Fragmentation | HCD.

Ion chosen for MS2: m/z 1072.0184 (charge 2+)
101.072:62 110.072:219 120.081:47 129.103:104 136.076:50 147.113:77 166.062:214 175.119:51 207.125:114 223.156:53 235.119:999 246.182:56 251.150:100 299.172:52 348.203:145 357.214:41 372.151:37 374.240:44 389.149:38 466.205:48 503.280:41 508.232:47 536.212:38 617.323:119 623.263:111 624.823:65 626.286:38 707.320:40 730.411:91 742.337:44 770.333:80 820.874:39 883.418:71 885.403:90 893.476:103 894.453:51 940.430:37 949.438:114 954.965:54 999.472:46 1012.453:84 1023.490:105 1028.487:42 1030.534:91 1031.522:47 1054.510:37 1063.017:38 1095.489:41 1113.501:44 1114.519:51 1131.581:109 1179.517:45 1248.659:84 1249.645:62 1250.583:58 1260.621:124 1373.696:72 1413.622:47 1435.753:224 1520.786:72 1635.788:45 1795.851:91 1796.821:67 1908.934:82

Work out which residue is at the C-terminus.
Lysine, K.

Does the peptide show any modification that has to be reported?
Yes, the peptide bears carbamidomethylation on C4.

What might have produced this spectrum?
PHLC(cam)DFIETHYLNEQVK [99%]

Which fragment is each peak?
235.12 b2, 110.07 H immonium, 348.20 b3, 1260.62 y10, 617.32 y5, 207.13 a2, 949.44 b15++, 623.26 b5, 1131.58 y9, 1023.49 y16++, 129.10 y1-H2O, 893.48 y7, 251.15 int(HL), 1030.53 y8, 730.41 y6, 1795.85 y14, 885.40 b14++, 1012.45 b8, 1908.93 y15, 770.33 b6, 147.11 y1, 1520.79 y12, 1373.70 y11, 883.42 b7, 101.07 Q immonium, 1250.58 b10, 246.18 y2, 954.97 y15++, 223.16 int(HL-CO), 136.08 Y immonium, 1413.62 b11, 120.08 F immonium, 508.23 b4, 1635.79 y13, 742.34 a6, 374.24 y3, 1113.50 b9, 357.21 y3-NH3, 503.28 y4, 1095.49 b9-H2O, 707.32 b11++, 820.87 b13++, 1063.02 prec-H2O++, 389.15 int(LC(cam)D), 940.43 b15-H2O++, 372.15 int(NEQ)